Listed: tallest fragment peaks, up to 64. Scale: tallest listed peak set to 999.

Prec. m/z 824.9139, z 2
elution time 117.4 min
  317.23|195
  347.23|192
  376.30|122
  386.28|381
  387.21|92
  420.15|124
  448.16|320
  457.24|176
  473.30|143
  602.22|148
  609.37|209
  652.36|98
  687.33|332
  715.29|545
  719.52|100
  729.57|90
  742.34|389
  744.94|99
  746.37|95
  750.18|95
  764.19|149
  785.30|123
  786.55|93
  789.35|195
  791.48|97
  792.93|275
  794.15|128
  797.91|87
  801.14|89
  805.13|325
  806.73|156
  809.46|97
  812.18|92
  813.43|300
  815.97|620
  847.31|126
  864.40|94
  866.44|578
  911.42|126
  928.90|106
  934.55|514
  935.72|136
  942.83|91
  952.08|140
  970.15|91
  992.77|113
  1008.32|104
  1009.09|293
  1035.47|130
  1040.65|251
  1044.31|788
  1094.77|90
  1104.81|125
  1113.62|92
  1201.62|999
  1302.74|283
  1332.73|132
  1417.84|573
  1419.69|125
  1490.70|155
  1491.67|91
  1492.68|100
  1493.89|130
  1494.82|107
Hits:
#1 (tmt)-SMPGLPVEFDDGR | 99%
Precursor mass error: +0.2 ppm; Backbone bonds with an ion: 6 of 12; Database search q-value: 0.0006; Protein match: Transmembrane 9 superfamily member (PAPYR_4064, A0ABQ8ULA8); Residues: 478-490; Observed mass: 1647.813 Da; Residues whose order the peaks leave open: P3-L5, P6-E8, F9-D10, G12-R13
Labelled peaks: 317.23 [b1], 347.23 [y3], 448.16 [b2], 609.37 [y5], 715.29 [b5], 815.97 [precursor-H2O++], 934.55 [y8], 935.72 [y8 M+1], 1040.65 [b8], 1201.62 [y11], 1302.74 [b10], 1332.73 [y12], 1417.84 [b11]

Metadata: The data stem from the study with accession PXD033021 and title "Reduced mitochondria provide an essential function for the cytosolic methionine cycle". Sample: Paratrimastix pyriformis. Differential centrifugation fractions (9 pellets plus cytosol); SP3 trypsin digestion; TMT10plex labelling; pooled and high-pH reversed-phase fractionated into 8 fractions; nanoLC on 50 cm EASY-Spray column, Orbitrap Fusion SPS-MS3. Recorded for this sample: material: cells; tmt channels: differential centrifugation subcellular fractions (LOPIT). Peptides were generated by digestion with trypsin. MS/MS on Orbitrap Fusion, fragmentation by CID. MS2 resolution: low (0.5 m/z tolerance).